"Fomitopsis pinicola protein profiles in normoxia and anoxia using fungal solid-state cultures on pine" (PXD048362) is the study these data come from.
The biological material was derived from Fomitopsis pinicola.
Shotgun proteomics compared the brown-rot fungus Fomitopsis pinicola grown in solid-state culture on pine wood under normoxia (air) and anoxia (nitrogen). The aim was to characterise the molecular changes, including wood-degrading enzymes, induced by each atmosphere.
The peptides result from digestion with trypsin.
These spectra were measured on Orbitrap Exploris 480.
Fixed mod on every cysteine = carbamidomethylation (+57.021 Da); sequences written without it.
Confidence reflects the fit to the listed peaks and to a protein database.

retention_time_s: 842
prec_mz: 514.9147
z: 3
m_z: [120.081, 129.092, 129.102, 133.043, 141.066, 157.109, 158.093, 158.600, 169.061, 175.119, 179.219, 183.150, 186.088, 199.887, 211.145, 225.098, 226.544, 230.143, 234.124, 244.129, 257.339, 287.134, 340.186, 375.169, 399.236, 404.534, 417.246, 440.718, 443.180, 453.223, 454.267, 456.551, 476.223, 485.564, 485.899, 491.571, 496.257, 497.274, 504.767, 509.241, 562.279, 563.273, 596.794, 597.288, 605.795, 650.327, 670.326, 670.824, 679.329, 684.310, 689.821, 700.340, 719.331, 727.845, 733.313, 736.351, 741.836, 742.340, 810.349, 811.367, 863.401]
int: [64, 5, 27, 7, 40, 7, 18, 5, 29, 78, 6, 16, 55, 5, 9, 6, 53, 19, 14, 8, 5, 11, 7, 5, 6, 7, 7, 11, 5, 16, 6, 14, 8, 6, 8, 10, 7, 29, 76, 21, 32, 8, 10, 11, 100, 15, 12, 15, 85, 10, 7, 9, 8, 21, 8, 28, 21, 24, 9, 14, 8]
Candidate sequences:
1. ANFSDKYEEQRR	99%
PTMs: none
Monoisotopic mass: 1541.7223 Da
Precursor mass error: +0.0 ppm
Matched intensity: 60%
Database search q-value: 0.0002
Residues the ladder does not order: Y7-E9, Q10-R11
Assignments:
m/z 120.08: Imm-F
m/z 157.11: y1-H2O
m/z 158.09: a2
m/z 169.06: b2-NH3
m/z 175.12: y1
m/z 186.09: b2
m/z 230.14: y3 2+
m/z 244.13: int. DK
m/z 440.72: y6 2+
m/z 453.22: y10 3+
m/z 496.26: y7-NH3 2+
m/z 504.77: y7 2+
m/z 509.24: precursor-NH3 3+
m/z 562.28: y8 2+
m/z 596.79: y9-H2O 2+
m/z 597.29: y9-NH3 2+
m/z 605.80: y9 2+
m/z 670.33: y10-H2O 2+
m/z 670.82: y10-H2O 2+ M+1
m/z 679.33: y10 2+
m/z 700.34: y5-NH3
m/z 736.35: y11 2+
m/z 863.40: y6-NH3